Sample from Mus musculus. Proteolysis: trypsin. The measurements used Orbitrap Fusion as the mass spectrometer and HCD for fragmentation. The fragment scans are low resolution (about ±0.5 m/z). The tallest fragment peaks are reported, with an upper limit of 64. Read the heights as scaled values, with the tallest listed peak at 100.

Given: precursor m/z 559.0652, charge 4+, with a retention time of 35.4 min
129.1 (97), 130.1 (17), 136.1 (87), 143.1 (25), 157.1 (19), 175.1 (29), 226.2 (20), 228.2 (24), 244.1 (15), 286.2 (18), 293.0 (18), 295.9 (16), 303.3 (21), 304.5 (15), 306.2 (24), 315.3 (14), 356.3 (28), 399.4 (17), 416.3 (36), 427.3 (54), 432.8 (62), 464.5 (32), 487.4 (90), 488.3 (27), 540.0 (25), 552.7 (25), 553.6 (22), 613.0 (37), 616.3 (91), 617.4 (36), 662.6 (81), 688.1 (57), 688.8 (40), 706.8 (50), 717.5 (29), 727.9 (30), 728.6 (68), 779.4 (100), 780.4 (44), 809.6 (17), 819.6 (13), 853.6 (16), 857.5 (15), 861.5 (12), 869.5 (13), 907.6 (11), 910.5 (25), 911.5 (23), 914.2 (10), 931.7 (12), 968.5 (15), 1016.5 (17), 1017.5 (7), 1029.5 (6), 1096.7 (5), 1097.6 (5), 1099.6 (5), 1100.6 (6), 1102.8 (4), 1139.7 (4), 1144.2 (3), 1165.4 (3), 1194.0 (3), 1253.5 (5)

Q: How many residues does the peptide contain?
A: 19 residues long.

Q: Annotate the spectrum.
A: 175.1 y1, 303.3 y2, 416.3 y3, 487.4 y4, 244.1 y4^2, 616.3 y5, 779.4 y6, 910.5 y7, 228.2 b2, 356.3 b3, 853.6 b8, 427.3 b8^2, 1096.7 b10, 613.0 b11^2, 662.6 b12^2, 727.9 b13^2, 809.6 b14^2, 157.1 y1-H2O, 286.2 y2-NH3, 540.0 b10-H2O^2 or b14^3, 136.1 imm. Y, 488.3 y4 M+1, 617.4 y5 M+1, 780.4 y6 M+1

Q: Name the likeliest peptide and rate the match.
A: KVKPSISIKDQVMYEALQR
Posterior probability: 99%

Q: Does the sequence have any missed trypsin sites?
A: Yes; the enzyme missed 2, after K1 and K9.